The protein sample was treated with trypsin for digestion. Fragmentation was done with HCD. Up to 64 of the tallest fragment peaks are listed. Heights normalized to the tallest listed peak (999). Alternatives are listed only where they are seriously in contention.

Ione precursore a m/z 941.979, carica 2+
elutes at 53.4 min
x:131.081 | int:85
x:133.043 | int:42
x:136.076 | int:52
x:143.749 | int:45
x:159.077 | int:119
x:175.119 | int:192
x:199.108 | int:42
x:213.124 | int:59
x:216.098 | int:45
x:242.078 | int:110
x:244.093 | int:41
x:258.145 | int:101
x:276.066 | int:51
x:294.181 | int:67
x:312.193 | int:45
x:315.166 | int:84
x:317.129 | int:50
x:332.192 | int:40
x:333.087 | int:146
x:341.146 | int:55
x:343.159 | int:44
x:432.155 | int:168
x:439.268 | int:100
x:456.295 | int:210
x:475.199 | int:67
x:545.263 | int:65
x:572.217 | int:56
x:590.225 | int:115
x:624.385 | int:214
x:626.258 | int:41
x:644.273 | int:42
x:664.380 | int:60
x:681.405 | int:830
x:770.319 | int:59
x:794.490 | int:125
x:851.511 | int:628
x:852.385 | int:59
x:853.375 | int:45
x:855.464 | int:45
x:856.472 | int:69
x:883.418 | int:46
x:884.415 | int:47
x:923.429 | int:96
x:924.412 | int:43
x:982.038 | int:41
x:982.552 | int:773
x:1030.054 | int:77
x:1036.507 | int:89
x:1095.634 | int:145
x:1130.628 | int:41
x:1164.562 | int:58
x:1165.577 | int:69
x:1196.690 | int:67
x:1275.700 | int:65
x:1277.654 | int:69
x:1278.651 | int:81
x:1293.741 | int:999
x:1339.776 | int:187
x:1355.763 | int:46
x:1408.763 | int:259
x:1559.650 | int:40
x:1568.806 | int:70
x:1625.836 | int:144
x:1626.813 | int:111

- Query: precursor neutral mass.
  The calculation (m/z − 1.00728) × 2 returns 1881.943 Da.

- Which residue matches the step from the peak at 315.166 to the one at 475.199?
  They sit 160.033 apart, and that matches cysteine (C) with carbamidomethylation (residue mass 160.031).

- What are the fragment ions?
  175.119 → y1
456.295 → y4
624.385 → y6
681.405 → y7
794.490 → y8
851.511 → y9
982.552 → y10
1095.634 → y11
1196.690 → y12
1293.741 → y13
1408.763 → y14
1568.806 → y15
159.077 → b2
258.145 → b3
315.166 → b4
475.199 → b5
590.225 → b6
439.268 → y4-NH3
664.380 → y7-NH3
572.217 → b6-H2O
770.319 → b8-H2O
131.081 → a2
199.108 → int(PT)
276.066 → int(C[Carbamidomethyl]D)
294.181 → int(PTI-H2O)
312.193 → int(PTI)
317.129 → int(VGC[Carbamidomethyl])
333.087 → int(GC[Carbamidomethyl]D)
432.155 → int(VGC[Carbamidomethyl]D)
133.043 → immonium C(cam)

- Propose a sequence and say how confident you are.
  SAVGC[Carbamidomethyl]DPTIMGIGPAPAIR
Confidence in the match: very high